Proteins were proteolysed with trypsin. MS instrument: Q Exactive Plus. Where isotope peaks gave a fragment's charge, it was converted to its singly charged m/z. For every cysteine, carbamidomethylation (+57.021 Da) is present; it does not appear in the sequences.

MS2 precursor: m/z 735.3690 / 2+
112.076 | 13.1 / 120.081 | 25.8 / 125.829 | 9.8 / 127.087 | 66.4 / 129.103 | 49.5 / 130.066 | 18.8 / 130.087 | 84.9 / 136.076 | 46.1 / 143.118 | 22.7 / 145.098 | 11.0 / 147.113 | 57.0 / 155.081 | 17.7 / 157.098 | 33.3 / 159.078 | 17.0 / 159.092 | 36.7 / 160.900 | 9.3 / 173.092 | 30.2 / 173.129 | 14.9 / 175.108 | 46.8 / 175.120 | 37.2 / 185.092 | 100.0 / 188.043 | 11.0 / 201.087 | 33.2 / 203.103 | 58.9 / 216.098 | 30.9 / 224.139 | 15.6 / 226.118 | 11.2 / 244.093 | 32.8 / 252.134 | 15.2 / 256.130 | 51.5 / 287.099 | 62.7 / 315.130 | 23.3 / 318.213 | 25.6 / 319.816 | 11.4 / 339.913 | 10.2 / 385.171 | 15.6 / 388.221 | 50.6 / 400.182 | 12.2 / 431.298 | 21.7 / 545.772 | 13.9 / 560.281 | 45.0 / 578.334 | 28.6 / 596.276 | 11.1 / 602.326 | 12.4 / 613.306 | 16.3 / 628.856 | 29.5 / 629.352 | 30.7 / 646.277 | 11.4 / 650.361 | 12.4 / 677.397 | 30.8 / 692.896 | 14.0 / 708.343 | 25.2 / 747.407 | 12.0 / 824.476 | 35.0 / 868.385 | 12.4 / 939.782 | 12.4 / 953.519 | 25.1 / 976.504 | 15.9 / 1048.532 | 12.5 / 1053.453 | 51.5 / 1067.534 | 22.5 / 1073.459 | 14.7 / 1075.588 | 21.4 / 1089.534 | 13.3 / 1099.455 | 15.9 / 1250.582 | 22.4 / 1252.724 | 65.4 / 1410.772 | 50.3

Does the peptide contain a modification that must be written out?
Yes, this peptide carries oxidation on M9 and carbamylation on K11.

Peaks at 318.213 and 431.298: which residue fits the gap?
Here the gap is 113.085, a match for leucine or isoleucine (L/I) with its residue mass of 113.084.

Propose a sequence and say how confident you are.
TTAENEFVM[Oxidation]LK[Carbamyl]K (prob. 90%)

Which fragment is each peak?
120.081 = imm(F), 129.103 = y1-H2O, 130.087 = y1-NH3, 147.113 = y1, 175.108 = a2, 185.092 = b2-H2O, 203.103 = b2, 256.130 = b3-H2O, 315.130 = AEN internal, 318.213 = y2, 385.171 = b4-H2O, 431.298 = y3, 578.334 = y4, 646.277 = b6, 677.397 = y5, 824.476 = y6, 953.519 = y7

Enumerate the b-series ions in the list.
b2 and b6.

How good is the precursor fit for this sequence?
Calculated m/z 735.3689 implies an error of +0.2 ppm.

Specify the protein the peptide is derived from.
Keratin, type II cytoskeletal 5 (KRT5, P13647, Homo sapiens), residues 266 to 277.